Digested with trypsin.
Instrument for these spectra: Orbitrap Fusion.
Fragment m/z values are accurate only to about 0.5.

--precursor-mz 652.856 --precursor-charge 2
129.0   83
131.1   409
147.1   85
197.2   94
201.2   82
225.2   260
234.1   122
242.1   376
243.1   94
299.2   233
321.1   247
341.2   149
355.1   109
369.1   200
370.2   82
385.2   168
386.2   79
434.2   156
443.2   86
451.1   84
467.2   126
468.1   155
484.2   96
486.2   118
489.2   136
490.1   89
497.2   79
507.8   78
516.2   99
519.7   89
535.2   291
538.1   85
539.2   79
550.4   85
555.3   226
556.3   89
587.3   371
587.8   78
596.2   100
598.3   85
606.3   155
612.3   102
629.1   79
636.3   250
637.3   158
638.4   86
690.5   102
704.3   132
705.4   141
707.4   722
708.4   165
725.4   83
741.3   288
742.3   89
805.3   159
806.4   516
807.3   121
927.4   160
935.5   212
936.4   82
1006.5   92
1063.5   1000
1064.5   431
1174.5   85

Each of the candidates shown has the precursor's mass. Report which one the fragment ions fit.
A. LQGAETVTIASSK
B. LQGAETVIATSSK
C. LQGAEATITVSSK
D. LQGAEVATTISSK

Choose D, LQGAEVATTISSK.

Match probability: 99%
What each peak is: y11 at 1063.5, y7 at 707.4, y8 at 806.4, y11+i at 1064.5, b2 at 242.1, y12-H2O^2 at 587.3, y5 at 535.2, b2-NH3 at 225.2, y6 at 636.3, y3 at 321.1, b3 at 299.2, y9 at 935.5, y7+i at 708.4, y4 at 434.2, y2 at 234.1, y8+i at 807.3, y10 at 1006.5, b6 at 598.3, y1 at 147.1, y1-H2O at 129.0, y9+i at 936.4, b4 at 370.2